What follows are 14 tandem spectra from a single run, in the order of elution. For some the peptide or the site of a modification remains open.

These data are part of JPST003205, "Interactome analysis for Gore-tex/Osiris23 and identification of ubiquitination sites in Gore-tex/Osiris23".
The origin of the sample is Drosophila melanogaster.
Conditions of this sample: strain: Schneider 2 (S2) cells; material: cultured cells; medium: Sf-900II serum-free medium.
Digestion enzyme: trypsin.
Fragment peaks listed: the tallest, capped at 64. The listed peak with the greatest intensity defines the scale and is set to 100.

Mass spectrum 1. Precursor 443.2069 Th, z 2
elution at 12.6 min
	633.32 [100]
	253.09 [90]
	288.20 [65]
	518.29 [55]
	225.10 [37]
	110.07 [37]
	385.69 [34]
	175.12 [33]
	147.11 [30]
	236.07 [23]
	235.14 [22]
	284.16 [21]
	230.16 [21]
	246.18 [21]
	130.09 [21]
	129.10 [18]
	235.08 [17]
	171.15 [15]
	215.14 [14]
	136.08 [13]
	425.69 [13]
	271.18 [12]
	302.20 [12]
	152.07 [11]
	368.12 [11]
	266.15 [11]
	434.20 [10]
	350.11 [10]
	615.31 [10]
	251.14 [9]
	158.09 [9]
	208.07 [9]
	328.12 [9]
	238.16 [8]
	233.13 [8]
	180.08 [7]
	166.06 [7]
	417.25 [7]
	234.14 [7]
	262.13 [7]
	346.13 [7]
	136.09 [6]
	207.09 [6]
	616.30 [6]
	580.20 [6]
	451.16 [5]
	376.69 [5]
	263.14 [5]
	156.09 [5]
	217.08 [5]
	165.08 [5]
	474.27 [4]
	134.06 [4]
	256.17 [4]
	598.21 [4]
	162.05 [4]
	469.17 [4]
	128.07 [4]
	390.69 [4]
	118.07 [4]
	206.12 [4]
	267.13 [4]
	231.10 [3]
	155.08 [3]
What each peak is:
  175.12 y1 +R
  288.20 y2 +I
  417.25 y3 +E
  518.29 y4 +T
  633.32 y5 +D
  385.69 y6++ +H
  253.09 b2 +DH
  368.12 b3 +D
  469.17 b4 +T
  598.21 b5 +E
  158.09 y1-NH3
  271.18 y2-NH3
  251.14 y4-NH3++
  615.31 y5-H2O
  376.69 y6-H2O++
  350.11 b3-H2O
  451.16 b4-H2O
  580.20 b5-H2O
  225.10 a2
  434.20 prec-H2O++
  217.08 internal DT
  231.10 internal TE
  328.12 internal DTE-H2O
  346.13 internal DTE
  110.07 imm H
ID: DHDTEIR [firm, 99%]
Mods: none; Order not shown by the fragments: none

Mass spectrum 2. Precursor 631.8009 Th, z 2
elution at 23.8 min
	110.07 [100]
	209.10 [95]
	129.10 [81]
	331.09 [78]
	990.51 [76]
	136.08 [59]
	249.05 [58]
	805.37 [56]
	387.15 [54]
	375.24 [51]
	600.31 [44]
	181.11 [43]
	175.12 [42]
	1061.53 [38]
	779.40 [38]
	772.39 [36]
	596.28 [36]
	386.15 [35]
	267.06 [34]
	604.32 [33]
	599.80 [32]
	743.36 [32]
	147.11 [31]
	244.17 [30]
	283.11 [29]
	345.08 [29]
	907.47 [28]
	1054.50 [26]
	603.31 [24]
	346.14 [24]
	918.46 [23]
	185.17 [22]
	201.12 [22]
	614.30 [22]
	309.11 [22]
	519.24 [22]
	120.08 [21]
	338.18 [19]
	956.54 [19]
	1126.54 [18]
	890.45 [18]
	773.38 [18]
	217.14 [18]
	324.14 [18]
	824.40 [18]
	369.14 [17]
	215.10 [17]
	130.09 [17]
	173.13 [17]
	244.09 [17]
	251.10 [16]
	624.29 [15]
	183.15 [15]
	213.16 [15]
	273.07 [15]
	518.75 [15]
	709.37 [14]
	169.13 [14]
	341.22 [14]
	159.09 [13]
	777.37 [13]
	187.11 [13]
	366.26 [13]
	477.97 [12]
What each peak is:
  175.12 y1 +R
  375.24 y3 +SL
  779.40 y7
  907.47 y8 +Q
  1054.50 y9 +M(+15.99)
  209.10 b2 +HA
  890.45 y8-NH3
  990.51 y9-CH4SO
  518.75 y9-H2O++
  519.24 y9-NH3++
  1061.53 y10-CH4SO
  181.11 a2
  599.80 prec-CH4SO++
  110.07 imm H
  120.08 imm F
  600.31 prec-CH4SO++ isotope
ID: HAM(+15.99)QAFADSLR [firm, 99%]
Mods: oxidation on M3; Order not shown by the fragments: H1-A2, A5-D8, S9-L10

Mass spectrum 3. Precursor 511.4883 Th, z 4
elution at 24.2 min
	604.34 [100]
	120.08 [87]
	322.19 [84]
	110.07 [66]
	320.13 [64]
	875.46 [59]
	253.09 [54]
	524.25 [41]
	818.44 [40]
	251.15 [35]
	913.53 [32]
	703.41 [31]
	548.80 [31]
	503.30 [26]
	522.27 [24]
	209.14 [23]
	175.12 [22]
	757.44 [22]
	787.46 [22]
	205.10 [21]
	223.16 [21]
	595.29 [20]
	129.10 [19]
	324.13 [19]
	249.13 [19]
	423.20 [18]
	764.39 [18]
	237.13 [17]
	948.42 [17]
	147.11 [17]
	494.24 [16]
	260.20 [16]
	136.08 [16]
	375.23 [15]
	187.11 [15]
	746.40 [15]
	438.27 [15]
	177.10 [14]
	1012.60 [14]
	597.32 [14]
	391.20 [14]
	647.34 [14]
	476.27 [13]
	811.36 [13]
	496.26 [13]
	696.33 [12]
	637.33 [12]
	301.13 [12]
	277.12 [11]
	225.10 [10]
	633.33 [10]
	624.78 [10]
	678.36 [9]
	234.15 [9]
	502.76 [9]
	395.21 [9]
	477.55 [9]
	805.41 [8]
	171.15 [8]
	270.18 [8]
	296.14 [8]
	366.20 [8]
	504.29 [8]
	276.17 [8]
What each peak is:
  175.12 y1 +R
  322.19 y2 +F
  494.24 y4 +GD
  595.29 y5 +T
  696.33 y6 +T
  811.36 y7 +D
  948.42 y8 +H
  624.78 y10++ +HY
  251.15 b2 +HL
  395.21 b4 +SG
  524.25 b5 +E
  637.33 b6 +I
  223.16 a2
  496.26 a5
  296.14 internal SAH
  320.13 internal GDF
  110.07 imm H
  120.08 imm F
  136.08 imm Y
ID: HLSGEISAHYHDTTGDFR [firm, 99%]
Mods: none; Order not shown by the fragments: H1-L2, S3-G4, S7-A8, H9-Y10, G15-D16

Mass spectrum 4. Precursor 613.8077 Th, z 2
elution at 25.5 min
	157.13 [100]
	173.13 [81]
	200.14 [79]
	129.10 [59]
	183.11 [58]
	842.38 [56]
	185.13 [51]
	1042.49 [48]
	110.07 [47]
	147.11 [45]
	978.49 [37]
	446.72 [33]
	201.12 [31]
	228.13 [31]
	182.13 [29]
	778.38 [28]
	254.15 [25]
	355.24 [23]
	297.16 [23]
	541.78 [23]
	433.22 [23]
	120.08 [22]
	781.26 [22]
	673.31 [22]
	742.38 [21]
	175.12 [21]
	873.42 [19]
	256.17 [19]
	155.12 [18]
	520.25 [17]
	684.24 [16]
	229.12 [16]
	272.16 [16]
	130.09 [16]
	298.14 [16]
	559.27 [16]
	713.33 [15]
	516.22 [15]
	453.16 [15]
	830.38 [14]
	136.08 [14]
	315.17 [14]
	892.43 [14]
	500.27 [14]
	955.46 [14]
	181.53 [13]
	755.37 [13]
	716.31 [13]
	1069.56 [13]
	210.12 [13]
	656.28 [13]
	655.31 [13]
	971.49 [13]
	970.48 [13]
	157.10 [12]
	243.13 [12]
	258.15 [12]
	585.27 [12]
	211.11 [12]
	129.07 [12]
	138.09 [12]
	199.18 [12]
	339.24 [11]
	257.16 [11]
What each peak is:
  147.11 y1 +K
  585.27 y4 +M(+15.99)YQ
  713.33 y5 +Q
  842.38 y6 +E
  955.46 y7 +I
  1042.49 y8 +S
  185.13 b2 +AL
  272.16 b3 +S
  129.10 y1-H2O
  130.09 y1-NH3
  257.16 y2-H2O
  258.15 y2-NH3
  778.38 y6-CH4SO
  978.49 y8-CH4SO
  254.15 b3-H2O
  157.13 a2
  136.08 imm Y
ID: ALSIEQM(+15.99)YQK [firm, 99%]
Mods: oxidation on M7; Order not shown by the fragments: A1-L2, M7-Q9

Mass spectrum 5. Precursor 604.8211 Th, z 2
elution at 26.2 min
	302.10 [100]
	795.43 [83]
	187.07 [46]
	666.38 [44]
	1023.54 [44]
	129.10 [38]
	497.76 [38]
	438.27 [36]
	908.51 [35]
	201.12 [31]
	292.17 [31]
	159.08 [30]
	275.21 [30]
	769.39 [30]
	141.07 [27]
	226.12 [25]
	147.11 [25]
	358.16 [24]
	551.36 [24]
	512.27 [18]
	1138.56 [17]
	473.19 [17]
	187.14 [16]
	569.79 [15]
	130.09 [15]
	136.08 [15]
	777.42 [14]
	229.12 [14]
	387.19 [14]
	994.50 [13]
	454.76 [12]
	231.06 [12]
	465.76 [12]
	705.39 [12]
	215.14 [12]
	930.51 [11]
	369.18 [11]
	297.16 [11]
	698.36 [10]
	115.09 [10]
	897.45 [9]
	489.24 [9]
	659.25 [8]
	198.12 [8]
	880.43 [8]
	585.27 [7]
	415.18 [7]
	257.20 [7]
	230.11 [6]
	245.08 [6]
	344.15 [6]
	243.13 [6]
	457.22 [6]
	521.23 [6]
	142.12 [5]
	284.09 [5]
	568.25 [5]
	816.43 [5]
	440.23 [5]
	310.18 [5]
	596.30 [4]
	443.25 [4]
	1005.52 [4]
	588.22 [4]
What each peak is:
  147.11 y1 +K
  310.18 y2 +Y
  585.27 y4 +QM(+15.99)
  698.36 y5 +I
  769.39 y6 +A
  897.45 y7 +Q
  994.50 y8 +P
  497.76 y8++
  215.14 b2 +LT
  129.10 y1-H2O
  130.09 y1-NH3
  292.17 y2-H2O
  705.39 y6-CH4SO
  880.43 y7-NH3
  930.51 y8-CH4SO
  465.76 y8-CH4SO++
  489.24 y8-NH3++
  187.14 a2
  136.08 imm Y
ID: LTPQAIQM(+15.99)YK [firm, 99%]
Mods: oxidation on M8; Order not shown by the fragments: L1-T2, Q7-M8

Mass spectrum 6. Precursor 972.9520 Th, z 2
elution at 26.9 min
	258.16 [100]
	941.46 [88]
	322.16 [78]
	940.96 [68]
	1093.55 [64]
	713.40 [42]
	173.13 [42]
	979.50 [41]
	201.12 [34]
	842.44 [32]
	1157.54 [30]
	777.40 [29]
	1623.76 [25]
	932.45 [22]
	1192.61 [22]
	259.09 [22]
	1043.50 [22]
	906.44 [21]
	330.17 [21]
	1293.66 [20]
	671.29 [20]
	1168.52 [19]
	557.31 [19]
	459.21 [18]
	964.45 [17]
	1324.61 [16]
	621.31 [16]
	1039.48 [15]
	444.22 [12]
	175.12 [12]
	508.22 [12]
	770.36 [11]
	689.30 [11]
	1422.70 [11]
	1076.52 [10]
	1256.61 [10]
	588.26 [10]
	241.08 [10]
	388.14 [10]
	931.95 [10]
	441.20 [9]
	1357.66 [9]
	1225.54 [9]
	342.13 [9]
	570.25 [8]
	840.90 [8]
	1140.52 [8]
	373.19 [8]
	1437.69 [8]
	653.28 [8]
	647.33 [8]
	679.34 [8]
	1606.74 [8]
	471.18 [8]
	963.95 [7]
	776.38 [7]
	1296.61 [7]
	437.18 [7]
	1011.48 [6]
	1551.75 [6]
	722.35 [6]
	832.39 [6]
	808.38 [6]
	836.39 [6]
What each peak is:
  175.12 y1 +R
  322.16 y2 +M(+15.99)
  437.18 y3 +D
  508.22 y4 +A
  621.31 y5 +L
  777.40 y7 +GV
  906.44 y8 +E
  1043.50 y9 +H
  1157.54 y10 +N
  1256.61 y11 +V
  1357.66 y12 +T
  679.34 y12++
  808.38 y14++ +EE
  201.12 b2 +SL
  330.17 b3 +E
  459.21 b4 +E
  588.26 b5 +E
  689.30 b6 +T
  1039.48 b9 +VNH
  1168.52 b10 +E
  1225.54 b11 +G
  1324.61 b12 +V
  1437.69 b13 +L
  1623.76 b15 +AD
  258.16 y2-CH4SO
  373.19 y3-CH4SO
  444.22 y4-CH4SO
  557.31 y5-CH4SO
  713.40 y7-CH4SO
  842.44 y8-CH4SO
  979.50 y9-CH4SO
  1093.55 y10-CH4SO
  1140.52 y10-NH3
  1192.61 y11-CH4SO
  1293.66 y12-CH4SO
  647.33 y12-CH4SO++
  1422.70 y13-CH4SO
  1551.75 y14-CH4SO
  776.38 y14-CH4SO++
  441.20 b4-H2O
  570.25 b5-H2O
  671.29 b6-H2O
  770.36 b7-H2O
  1606.74 b15-NH3
  173.13 a2
  1011.48 a9
  1296.61 a12
  940.96 prec-CH4SO++
  963.95 prec-H2O++
  964.45 prec-NH3++
  241.08 internal EE-H2O
  259.09 internal EE
  388.14 internal EEE
  941.46 prec-CH4SO++ isotope
ID: SLEEETVNHEGVLADM(+15.99)R [firm, 99%]
Mods: oxidation on M16; Order not shown by the fragments: S1-L2

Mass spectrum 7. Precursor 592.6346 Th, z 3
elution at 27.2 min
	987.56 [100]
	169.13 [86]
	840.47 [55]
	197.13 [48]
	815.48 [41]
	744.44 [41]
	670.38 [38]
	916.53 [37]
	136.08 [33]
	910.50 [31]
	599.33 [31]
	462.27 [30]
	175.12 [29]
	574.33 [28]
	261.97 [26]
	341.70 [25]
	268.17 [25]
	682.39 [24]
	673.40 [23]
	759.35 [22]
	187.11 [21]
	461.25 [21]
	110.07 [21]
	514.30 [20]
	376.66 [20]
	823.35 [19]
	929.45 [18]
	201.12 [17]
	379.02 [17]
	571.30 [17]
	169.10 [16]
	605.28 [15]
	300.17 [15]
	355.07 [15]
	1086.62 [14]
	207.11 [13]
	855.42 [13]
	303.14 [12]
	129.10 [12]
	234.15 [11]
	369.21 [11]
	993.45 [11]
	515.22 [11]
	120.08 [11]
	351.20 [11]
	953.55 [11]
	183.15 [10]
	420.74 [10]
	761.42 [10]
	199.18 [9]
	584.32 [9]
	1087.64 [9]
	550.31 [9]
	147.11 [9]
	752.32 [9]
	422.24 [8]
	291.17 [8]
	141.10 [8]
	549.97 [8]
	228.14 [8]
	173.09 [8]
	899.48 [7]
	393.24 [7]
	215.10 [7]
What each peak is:
  175.12 y1 +R
  462.27 y4 +SLS
  599.33 y5 +H
  300.17 y5++
  840.47 y8 +GLA
  420.74 y8++
  953.55 y9 +L
  605.28 b5
  303.14 b5++
  752.32 b6 +M(+15.99)
  376.66 b6++
  823.35 b7 +A
  993.45 b9 +LG
  291.17 y5-H2O++
  759.35 b7-CH4SO
  929.45 b9-CH4SO
  571.30 prec-CH4SO+++
  110.07 imm H
ID: REM(+15.99)TAM(+15.99)ALGLAHSLSR [firm, 99%]
Mods: oxidation on M3 and oxidation on M6; Order not shown by the fragments: R1-A5, L10-A11, S13-S15

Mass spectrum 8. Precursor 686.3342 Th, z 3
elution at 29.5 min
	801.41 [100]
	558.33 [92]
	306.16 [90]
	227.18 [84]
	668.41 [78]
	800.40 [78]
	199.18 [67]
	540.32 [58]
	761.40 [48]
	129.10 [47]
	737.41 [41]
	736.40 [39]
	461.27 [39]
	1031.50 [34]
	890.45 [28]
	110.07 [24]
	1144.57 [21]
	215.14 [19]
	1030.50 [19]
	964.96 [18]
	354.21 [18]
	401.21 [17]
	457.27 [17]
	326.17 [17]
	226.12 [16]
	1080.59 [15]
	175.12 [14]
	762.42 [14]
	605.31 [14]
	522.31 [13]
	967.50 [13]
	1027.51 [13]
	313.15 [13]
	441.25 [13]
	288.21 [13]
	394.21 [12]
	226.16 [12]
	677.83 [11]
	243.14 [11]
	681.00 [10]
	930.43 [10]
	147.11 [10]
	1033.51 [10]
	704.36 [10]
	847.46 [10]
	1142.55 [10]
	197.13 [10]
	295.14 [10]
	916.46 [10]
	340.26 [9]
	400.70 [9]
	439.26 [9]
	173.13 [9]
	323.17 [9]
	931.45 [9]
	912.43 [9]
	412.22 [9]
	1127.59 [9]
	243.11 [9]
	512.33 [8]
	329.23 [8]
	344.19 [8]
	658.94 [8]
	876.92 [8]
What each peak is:
  175.12 y1 +R
  306.16 y2 +M
  605.31 y5 +LAD
  761.40 y7 +GV
  890.45 y8 +E
  1027.51 y9 +H
  964.96 y17++
  916.46 b8
  1030.50 b9 +N
  912.43 y16-H2O++
  110.07 imm H
ID: KSLEEETVNHEGVLADMR [good, 90%]
Mods: none; Order not shown by the fragments: S2-V8, G12-V13, L14-D16

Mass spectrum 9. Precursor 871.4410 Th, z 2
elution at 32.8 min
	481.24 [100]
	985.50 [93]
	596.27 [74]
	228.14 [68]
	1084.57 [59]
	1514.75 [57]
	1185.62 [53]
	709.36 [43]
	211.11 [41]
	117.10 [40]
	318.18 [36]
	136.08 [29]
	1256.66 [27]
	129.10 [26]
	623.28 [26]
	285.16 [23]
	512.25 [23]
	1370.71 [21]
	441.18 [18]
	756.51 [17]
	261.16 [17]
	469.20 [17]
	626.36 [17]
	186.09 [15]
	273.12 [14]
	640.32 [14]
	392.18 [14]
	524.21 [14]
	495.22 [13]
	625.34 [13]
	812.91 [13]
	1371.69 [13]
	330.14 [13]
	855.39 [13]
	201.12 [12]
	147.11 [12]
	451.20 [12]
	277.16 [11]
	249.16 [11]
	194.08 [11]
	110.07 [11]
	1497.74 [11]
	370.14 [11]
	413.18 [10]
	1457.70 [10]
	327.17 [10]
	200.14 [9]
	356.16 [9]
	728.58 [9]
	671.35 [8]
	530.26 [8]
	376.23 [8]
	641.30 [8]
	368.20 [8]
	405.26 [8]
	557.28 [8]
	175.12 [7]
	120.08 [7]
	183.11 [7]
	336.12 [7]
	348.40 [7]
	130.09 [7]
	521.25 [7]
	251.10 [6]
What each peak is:
  147.11 y1 +K
  261.16 y2 +N
  318.18 y3 +G
  481.24 y4 +Y
  596.27 y5 +D
  709.36 y6 +I
  985.50 y8 +LY
  1084.57 y9 +V
  1185.62 y10 +T
  1256.66 y11 +A
  1370.71 y12 +N
  1514.75 y14 +GS
  228.14 b2 +VQ
  285.16 b3 +G
  557.28 b6 +SNA
  129.10 y1-H2O
  130.09 y1-NH3
  855.39 y7-NH3
  1497.74 y14-NH3
  812.91 y15-H2O++
  211.11 b2-NH3
  469.20 b5-NH3
  641.30 b7-NH3
  200.14 a2
  183.11 internal TV-H2O
  186.09 internal QG
  201.12 internal TV
  249.16 internal LY-CO
  273.12 internal QGS
  277.16 internal LY
  330.14 internal GSNA
  336.12 internal DYG
  376.23 internal VLY
  392.18 internal YID
  136.08 imm Y
ID: VQGSNATVLYIDYGNK [firm, 99%]
Mods: none; Order not shown by the fragments: V1-Q2, L9-Y10

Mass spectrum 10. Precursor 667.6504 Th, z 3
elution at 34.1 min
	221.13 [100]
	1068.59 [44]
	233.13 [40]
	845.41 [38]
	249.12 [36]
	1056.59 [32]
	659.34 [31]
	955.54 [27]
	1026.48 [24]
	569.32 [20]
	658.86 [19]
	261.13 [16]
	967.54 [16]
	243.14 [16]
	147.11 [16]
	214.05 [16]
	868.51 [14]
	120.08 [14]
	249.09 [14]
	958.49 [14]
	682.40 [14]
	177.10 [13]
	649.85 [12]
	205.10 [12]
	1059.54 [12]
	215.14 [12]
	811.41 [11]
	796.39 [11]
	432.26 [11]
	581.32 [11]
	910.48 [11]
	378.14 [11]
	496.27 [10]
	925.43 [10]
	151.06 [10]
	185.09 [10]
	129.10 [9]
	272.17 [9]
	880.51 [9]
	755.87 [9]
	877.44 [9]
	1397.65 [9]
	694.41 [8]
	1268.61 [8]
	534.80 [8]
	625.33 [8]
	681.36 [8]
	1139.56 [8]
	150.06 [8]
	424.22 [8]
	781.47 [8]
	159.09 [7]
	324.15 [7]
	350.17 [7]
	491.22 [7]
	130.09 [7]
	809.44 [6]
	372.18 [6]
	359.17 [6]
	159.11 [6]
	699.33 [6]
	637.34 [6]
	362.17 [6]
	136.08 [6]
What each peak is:
  147.11 y1 +K
  424.22 y3 +NY
  681.36 y5 +KE
  796.39 y6 +D
  925.43 y7 +E
  1026.48 y8 +T
  1139.56 y9 +L
  1268.61 y10 +E
  1397.65 y11 +E
  699.33 y11++
  755.87 y12++ +I
  249.09 b2 +TM(+15.99)
  378.14 b3 +E
  491.22 b4 +L
  129.10 y1-H2O
  130.09 y1-NH3
  185.09 b2-CH4SO
  136.08 imm Y
ID: TM(+15.99)ELIEELTEDKENYK [firm, 99%]
Mods: oxidation on M2; Order not shown by the fragments: T1-M2, K12-E13, N14-Y15

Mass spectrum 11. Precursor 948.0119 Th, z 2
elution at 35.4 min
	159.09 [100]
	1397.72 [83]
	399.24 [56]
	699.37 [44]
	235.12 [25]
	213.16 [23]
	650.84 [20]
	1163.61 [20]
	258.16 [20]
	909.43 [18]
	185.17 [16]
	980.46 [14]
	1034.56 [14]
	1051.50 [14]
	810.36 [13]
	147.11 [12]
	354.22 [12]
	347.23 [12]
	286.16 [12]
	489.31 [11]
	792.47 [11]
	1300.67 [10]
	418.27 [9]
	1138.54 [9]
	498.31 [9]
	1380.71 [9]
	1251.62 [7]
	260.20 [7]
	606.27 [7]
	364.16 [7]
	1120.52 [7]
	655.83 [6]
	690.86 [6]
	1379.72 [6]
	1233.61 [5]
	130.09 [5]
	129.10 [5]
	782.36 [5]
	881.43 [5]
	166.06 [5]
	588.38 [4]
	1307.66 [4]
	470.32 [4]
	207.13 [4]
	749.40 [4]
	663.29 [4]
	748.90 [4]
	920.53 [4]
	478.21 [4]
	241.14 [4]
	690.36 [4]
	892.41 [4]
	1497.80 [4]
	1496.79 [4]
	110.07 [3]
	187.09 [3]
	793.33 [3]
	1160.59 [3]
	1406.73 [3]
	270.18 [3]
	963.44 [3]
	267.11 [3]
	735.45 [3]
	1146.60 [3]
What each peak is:
  147.11 y1 +K
  260.20 y2 +I
  347.23 y3 +S
  418.27 y4 +A
  489.31 y5 +A
  588.38 y6 +V
  735.45 y7 +F
  792.47 y8 +G
  920.53 y9 +Q
  1034.56 y10 +N
  1163.61 y11 +E
  1300.67 y12 +H
  650.84 y12++
  1397.72 y13 +P
  699.37 y13++
  1496.79 y14 +V
  748.90 y14++
  213.16 b2 +LV
  399.24 b3 +W
  498.31 b4 +V
  1160.59 b10
  1307.66 b11 +F
  1406.73 b12 +V
  129.10 y1-H2O
  130.09 y1-NH3
  1146.60 y11-NH3
  1379.72 y13-H2O
  1380.71 y13-NH3
  690.36 y13-H2O++
  690.86 y13-NH3++
  185.17 a2
  470.32 a4
  207.13 internal PH-CO
  235.12 internal PH
  258.16 internal VW-CO
  267.11 internal HE
  286.16 internal VW
  364.16 internal PHE
  478.21 internal PHEN
  606.27 internal PHENQ
  663.29 internal PHENQG
  110.07 imm H
  159.09 imm W
  749.40 y14++ isotope
  1497.80 y14 isotope
ID: LVWVPHENQGFVAASIK [firm, 99%]
Mods: none; Order not shown by the fragments: L1-V2

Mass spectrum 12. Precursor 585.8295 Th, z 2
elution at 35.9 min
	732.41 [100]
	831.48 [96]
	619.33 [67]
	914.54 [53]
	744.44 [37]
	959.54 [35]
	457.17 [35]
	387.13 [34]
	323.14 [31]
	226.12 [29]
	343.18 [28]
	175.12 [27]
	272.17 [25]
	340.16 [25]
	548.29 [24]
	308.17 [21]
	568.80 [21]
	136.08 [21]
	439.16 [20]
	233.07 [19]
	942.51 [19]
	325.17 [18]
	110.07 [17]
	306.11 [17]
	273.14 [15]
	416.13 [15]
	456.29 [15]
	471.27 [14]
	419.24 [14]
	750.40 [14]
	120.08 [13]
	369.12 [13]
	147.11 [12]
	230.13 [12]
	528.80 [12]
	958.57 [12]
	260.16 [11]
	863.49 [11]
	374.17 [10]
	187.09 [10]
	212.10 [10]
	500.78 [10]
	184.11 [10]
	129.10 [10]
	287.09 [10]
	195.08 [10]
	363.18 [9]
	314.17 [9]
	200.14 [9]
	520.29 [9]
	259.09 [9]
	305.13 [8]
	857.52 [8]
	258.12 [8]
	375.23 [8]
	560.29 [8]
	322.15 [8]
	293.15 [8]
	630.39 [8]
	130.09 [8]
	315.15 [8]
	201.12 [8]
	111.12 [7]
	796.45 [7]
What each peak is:
  147.11 y1 +K
  375.23 y3 +LD
  750.40 y6 +IFD
  863.49 y7 +L
  500.78 y8++ +H
  308.17 b3 +LGH
  796.45 b7
  129.10 y1-H2O
  130.09 y1-NH3
  520.29 y9-H2O++
  110.07 imm H
  120.08 imm F
ID: LGHLIFDLDK [good, 90%]
Mods: none; Order not shown by the fragments: L1-G2, I5-D7, L8-D9

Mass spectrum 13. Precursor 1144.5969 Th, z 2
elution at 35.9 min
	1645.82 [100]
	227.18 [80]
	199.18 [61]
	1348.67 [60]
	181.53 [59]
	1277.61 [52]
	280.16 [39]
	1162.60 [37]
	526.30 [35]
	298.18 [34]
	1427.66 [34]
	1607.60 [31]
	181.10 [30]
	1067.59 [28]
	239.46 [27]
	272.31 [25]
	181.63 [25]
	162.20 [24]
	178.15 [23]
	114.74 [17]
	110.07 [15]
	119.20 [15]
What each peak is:
  1162.60 y11
  1277.61 y12 +D
  1348.67 y13 +A
  1645.82 y16 +PTV
  227.18 b2 +LL
  199.18 a2
  280.16 internal PTV-H2O
  298.18 internal PTV
ID: LLVDTTPTVADTVTNEEISAAK [tentative, 60%]; alternatively something unlisted [tentative, 40%]

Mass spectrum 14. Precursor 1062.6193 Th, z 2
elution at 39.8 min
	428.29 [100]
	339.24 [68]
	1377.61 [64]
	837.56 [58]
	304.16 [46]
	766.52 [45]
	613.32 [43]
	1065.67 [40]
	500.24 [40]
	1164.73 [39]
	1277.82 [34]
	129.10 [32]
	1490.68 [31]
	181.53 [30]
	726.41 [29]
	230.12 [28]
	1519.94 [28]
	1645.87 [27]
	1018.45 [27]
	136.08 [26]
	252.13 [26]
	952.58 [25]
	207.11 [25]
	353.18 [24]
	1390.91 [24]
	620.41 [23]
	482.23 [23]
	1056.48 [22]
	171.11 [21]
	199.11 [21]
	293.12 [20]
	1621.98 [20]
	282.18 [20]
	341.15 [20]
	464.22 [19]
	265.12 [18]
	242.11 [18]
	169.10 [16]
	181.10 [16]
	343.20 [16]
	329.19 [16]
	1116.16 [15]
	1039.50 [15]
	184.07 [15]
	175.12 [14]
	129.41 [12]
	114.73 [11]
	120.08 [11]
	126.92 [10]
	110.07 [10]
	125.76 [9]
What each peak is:
  428.29 y4
  766.52 y7 +PLK
  837.56 y8 +A
  952.58 y9 +D
  1065.67 y10 +L
  1164.73 y11 +V
  1277.82 y12 +I
  1390.91 y13 +I
  1519.94 y14 +E
  129.10 y1-H2O
  207.11 a2
  282.18 internal APL
  339.24 internal PLK
  500.24 internal PTATE
  613.32 internal PTATEI
  620.41 internal PLKPAI
  120.08 imm F
ID: SFPTATEIIVLDAPLKPAIK [good, 90%]
Mods: none; Order not shown by the fragments: S1-T6, P14-K16, P17-K20